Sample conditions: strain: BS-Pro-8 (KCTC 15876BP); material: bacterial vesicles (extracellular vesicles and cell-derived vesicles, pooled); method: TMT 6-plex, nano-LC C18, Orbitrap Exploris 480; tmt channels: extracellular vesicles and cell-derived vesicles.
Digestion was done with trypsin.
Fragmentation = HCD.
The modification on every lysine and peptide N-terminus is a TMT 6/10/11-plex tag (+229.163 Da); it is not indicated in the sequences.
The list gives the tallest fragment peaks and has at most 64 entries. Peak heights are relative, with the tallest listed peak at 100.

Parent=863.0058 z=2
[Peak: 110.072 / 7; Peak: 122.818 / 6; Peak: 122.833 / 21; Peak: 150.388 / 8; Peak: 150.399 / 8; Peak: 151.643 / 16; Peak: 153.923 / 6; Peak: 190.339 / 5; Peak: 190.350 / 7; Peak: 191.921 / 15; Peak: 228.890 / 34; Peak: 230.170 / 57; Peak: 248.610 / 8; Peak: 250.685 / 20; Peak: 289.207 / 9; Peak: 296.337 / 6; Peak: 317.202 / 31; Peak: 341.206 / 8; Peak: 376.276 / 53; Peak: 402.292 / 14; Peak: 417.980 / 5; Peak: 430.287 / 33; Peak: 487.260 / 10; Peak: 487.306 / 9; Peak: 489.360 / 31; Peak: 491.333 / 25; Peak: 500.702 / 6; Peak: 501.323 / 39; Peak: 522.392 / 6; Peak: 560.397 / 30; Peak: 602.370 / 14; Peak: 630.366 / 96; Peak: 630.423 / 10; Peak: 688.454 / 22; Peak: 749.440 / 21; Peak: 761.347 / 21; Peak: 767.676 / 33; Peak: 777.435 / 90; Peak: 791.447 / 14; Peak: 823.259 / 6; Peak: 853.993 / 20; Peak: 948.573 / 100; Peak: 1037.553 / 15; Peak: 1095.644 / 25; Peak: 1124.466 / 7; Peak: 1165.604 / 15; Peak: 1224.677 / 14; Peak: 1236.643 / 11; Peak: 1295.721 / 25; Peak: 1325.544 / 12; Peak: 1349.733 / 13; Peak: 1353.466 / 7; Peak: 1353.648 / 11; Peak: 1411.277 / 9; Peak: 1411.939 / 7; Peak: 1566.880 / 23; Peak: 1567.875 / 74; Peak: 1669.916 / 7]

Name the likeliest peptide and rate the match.
SLAEFPYQALK [99%]

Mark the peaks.
mz,ion
230.170,cleaved tag
289.207,a1
317.202,b1
376.276,y1
402.292,a2
430.287,b2
489.360,y2
501.323,b3
560.397,y3
602.370,a4
630.366,b4
688.454,y4
749.440,a5
777.435,b5
853.993,parent-H2O++
948.573,y6
1037.553,b7
1095.644,y7
1165.604,b8
1224.677,y8
1236.643,b9
1295.721,y9
1349.733,b10